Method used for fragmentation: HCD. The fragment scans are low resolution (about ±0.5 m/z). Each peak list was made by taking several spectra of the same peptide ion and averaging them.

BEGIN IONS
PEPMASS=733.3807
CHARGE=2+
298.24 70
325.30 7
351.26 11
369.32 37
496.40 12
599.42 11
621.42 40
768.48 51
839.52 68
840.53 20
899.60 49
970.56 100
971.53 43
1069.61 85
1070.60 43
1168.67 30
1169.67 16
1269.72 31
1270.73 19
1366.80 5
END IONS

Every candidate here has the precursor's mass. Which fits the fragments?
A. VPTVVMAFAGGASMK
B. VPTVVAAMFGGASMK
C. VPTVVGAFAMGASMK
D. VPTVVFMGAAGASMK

A: VPTVVMAFAGGASMK.

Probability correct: 0.99
Fragment assignments: [(298.24, "b3"), (369.32, "a4"), (496.40, "b5"), (599.42, "a6"), (621.42, "y7"), (768.48, "y8"), (839.52, "y9"), (840.53, "y9 iso1"), (970.56, "y10"), (971.53, "y10 iso1"), (1069.61, "y11"), (1070.60, "y11 iso1"), (1168.67, "y12"), (1169.67, "y12 iso1"), (1269.72, "y13"), (1270.73, "y13 iso1"), (1366.80, "y14")]